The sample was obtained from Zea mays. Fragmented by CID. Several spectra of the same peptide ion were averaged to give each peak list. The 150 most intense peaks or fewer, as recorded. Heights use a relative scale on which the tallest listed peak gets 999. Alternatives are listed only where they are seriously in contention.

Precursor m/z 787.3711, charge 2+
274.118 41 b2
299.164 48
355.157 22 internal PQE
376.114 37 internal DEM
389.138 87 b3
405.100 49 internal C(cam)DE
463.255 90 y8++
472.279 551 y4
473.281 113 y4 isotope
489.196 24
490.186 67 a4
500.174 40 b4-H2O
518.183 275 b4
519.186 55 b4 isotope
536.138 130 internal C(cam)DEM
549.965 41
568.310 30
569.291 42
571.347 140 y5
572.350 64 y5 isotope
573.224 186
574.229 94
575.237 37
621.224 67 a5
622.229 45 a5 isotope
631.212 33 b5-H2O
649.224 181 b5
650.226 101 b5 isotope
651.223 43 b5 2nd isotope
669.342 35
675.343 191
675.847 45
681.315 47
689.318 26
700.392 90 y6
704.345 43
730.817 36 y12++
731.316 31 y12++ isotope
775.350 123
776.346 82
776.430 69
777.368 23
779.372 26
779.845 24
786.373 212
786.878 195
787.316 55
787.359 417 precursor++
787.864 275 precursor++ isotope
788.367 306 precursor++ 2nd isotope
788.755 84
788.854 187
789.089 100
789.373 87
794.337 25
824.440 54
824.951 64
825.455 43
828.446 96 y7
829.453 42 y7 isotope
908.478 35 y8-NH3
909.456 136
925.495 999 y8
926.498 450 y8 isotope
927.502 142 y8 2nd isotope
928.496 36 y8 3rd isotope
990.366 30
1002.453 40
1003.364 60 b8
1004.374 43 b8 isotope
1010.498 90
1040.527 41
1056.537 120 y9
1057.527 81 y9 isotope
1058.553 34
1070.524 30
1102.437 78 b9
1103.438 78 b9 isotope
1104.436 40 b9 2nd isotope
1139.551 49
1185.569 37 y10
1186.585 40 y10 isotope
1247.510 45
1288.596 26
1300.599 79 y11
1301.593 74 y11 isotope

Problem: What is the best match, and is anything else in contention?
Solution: LC(cam)DEMPQEVPLSR - very strong

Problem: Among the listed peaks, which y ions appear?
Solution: y4, y5, y6, y7, y8, y9, y10, y11 and y12.

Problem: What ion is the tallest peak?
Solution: It is y8 at m/z 925.495: the last 8 residues (PQEVPLSR), charge 1+.

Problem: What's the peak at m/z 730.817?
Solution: The peak at m/z 730.817 belongs to y12++, i.e. the last 12 residues (CDEMPQEVPLSR), charge 2+.